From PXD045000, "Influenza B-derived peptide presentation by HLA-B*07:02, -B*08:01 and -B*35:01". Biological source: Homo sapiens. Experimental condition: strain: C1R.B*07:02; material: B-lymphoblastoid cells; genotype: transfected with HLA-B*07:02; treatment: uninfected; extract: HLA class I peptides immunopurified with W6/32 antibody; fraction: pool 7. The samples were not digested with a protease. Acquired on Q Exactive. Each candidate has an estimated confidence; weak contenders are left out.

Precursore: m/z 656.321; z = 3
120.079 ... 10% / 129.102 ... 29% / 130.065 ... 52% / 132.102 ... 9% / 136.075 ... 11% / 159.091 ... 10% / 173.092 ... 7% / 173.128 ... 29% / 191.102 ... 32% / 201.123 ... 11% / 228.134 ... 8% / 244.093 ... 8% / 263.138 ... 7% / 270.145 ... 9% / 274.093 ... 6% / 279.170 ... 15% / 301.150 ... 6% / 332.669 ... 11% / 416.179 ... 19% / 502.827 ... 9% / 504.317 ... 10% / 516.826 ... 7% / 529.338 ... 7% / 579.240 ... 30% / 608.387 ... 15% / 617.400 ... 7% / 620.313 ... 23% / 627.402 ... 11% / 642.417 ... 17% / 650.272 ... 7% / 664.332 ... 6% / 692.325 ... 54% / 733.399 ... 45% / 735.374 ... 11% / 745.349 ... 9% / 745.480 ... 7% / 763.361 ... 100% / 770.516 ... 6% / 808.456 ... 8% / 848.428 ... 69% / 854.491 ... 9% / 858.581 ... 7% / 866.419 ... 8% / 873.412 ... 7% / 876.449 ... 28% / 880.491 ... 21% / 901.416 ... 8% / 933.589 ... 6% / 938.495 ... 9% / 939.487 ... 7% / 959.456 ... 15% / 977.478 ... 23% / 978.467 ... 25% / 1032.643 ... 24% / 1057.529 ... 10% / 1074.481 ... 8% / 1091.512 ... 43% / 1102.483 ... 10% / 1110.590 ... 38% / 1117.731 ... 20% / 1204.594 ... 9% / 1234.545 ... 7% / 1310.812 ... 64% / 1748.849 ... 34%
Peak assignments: 191.102: y2 +TA | 620.313: y5 +RSW | 733.399: y6 +L | 848.428: y7 +D | 1091.512: y9 +NE | 1204.594: y10 +L | 301.150: b3 +DGK | 416.179: b4 +D | 579.240: b5 +Y | 692.325: b6 +I | 763.361: b7 +A | 876.449: b8 +L | 173.092: y2-18 | 959.456: y8-18 | 1074.481: y9-17 | 745.349: b7-18 | 664.332: a6 | 228.134: internal LN | 244.093: internal NE | 136.075: immonium Y | 159.091: immonium W
Sequence: DGKDYIALNEDLRSWTA, likely, 75%; alternatively DGKDYLALNEDLRSWTA, long shot, 25%